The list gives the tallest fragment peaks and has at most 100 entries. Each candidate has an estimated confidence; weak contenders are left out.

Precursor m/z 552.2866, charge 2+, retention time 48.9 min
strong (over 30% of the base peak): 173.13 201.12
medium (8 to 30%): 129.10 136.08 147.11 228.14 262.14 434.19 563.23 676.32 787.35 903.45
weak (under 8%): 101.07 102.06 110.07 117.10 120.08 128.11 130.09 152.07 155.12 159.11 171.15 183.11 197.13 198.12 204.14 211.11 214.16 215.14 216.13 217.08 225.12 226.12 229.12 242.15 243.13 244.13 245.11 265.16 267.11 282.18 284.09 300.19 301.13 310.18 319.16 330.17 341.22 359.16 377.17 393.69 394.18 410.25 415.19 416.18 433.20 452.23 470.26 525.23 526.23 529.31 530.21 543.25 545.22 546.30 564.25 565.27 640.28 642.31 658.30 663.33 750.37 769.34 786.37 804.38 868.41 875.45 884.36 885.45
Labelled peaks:
* 147.11 = y1+
* 262.14 = y2+
* 377.17 = y3+
* 434.19 = y4+
* 563.23 = y5+
* 676.32 = y6+
* 804.38 = y7+
* 903.45 = y8+
* 452.23 = y8++
* 201.12 = b2+
* 300.19 = b3+
* 129.10 = y1-H2O+
* 130.09 = y1-NH3+
* 244.13 = y2-H2O+
* 245.11 = y2-NH3+
* 359.16 = y3-H2O+
* 416.18 = y4-H2O+
* 545.22 = y5-H2O+
* 658.30 = y6-H2O+
* 786.37 = y7-H2O+
* 787.35 = y7-NH3+
* 393.69 = y7-H2O++
* 183.11 = b2-H2O+
* 282.18 = b3-H2O+
* 173.13 = a2+
* 214.16 = internal QL-CO
* 215.14 = internal LE-CO
* 225.12 = internal LE-H2O
* 228.14 = internal VQ
* 242.15 = internal QL
* 243.13 = internal LE
* 341.22 = internal VQL
* 415.19 = internal LEGD
* 470.26 = internal VQLE
* 101.07 = immonium Q
* 102.06 = immonium E
Match: TVVQLEGDN[+0.9840]K
Certainty: 99%
Mods: deamidation on N9
Chemical formula: C46H78N12O19
Matched intensity: 79%
Organism: Homo sapiens
Measured neutral mass: 1102.559 Da
Stretches of unproven order: T1-V2

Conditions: The sample comes from Homo sapiens. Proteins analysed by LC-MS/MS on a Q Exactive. Sample details: method: Q Exactive, LC-MS/MS. Digest: trypsin. Fragmented using HCD.